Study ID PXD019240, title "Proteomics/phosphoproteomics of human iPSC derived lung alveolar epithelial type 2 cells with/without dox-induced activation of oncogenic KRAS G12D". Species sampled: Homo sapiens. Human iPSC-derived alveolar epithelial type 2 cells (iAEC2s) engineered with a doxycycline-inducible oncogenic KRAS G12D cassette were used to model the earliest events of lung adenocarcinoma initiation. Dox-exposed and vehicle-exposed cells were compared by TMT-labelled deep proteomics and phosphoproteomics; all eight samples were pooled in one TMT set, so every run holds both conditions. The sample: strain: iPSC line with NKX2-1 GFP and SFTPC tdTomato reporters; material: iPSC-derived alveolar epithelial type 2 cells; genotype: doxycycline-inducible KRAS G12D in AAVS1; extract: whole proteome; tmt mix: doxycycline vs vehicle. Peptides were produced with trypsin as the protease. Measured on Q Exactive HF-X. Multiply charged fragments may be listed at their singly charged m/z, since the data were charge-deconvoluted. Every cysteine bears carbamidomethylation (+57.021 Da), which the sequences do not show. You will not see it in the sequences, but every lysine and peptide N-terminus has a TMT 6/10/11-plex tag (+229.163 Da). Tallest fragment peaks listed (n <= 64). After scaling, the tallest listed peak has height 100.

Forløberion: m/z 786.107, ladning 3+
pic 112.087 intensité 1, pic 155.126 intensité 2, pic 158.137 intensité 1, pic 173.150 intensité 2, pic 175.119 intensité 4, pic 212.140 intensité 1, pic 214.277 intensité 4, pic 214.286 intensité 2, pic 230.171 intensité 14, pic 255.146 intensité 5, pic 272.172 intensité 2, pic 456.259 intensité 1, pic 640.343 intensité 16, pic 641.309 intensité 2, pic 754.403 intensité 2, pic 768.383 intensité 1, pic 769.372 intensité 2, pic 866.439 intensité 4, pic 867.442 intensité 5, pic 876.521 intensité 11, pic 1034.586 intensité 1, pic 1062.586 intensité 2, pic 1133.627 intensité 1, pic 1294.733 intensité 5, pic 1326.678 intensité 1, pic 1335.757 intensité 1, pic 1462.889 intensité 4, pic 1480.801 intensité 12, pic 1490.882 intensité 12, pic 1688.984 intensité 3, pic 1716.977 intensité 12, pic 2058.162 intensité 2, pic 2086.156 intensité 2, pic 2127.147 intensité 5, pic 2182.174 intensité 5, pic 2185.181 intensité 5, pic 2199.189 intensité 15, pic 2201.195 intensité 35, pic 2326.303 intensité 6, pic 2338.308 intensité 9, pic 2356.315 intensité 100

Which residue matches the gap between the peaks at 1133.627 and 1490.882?
The residue mass of lysine (K) with a TMT 6/10/11-plex tag is 357.258, which matches the gap of 357.255.

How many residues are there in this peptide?
Peptide length = 16 residues.

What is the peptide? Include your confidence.
SKSDGEAKPEPSPSPR - secure, 99%

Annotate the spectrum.
p (2356.32), y6 (640.34), cleaved tag (230.17), b8 (1490.88), b10 (1716.98), y12 (1480.80), b4 (876.52), y10 (1294.73), y2-NH3 (255.15), a8 (1462.89), y8 (866.44), y1 (175.12), a10 (1688.98), y2 (272.17), b6 (1062.59), Imm-R-NH3 (112.09), y4 (456.26), a6 (1034.59), b7 (1133.63)

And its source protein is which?
DNA (cytosine-5)-methyltransferase 1 (DNMT1, P26358), residues 141 to 156.